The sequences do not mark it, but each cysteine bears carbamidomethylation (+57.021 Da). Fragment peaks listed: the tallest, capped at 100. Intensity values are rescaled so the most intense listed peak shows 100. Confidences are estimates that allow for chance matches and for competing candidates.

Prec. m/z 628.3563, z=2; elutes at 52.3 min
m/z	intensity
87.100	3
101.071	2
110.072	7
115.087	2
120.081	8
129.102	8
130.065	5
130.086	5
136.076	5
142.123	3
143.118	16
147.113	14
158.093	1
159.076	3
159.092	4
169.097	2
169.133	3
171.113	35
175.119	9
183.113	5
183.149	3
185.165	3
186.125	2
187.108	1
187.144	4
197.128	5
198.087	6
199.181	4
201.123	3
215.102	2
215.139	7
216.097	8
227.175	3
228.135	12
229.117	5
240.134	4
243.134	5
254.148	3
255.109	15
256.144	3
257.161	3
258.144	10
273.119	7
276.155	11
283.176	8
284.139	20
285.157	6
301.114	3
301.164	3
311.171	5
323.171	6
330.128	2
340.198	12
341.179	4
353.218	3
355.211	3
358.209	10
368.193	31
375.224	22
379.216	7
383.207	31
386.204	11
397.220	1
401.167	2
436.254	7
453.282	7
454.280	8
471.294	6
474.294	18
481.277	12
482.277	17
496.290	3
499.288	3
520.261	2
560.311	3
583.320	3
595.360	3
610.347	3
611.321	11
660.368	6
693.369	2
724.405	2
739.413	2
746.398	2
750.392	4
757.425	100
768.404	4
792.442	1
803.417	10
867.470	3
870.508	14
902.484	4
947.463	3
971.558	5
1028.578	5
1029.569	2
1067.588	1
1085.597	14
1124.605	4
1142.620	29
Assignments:
mz,ion
147.113,y(1) +K
276.155,y(2) +E
375.224,y(3) +V
474.294,y(4) +V
660.368,y(5) +W
757.425,y(6) +P
379.216,y(6)²⁺
870.508,y(7) +L
971.558,y(8) +T
1028.578,y(9) +G
1085.597,y(10) +G
1142.620,y(11) +G
171.113,b(2) +LG
228.135,b(3) +G
285.157,b(4) +G
386.204,b(5) +T
499.288,b(6) +L
129.102,y(1)-H2O
130.086,y(1)-NH3
258.144,y(2)-H2O
739.413,y(6)-H2O
1067.588,y(10)-H2O
1124.605,y(11)-H2O
368.193,b(5)-H2O
481.277,b(6)-H2O
143.118,a(2)
257.161,a(4)
358.209,a(5)
471.294,a(6)
159.076,internal GT
187.144,internal TL-CO
197.128,internal TL-H2O
198.087,internal GGT-H2O
201.123,internal VE-CO
215.139,internal TL
216.097,internal GGT
229.117,internal VE
256.144,internal PW-CO
273.119,internal GGGT
284.139,internal PW
383.207,internal PWV
482.277,internal PWVV
496.290,internal LPWV
611.321,internal PWVVE
159.092,W immonium
First choice: LGGGTLPWVVEK 0.99
Chemical formula: C59H94N14O16; Monoisotopic mass: 1254.6972 Da; Error: +0.7 ppm; Share of listed intensity explained: 71%; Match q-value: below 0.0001; From protein: ATP-grasp domain-containing protein (FRAAL4655, Q0RGT9); Order not shown by the fragments: none

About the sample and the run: Organism(s): Frankia alni ACN14a. The sample: strain: ACN14a. For digestion, trypsin was used. Note that the instrument was Q Exactive.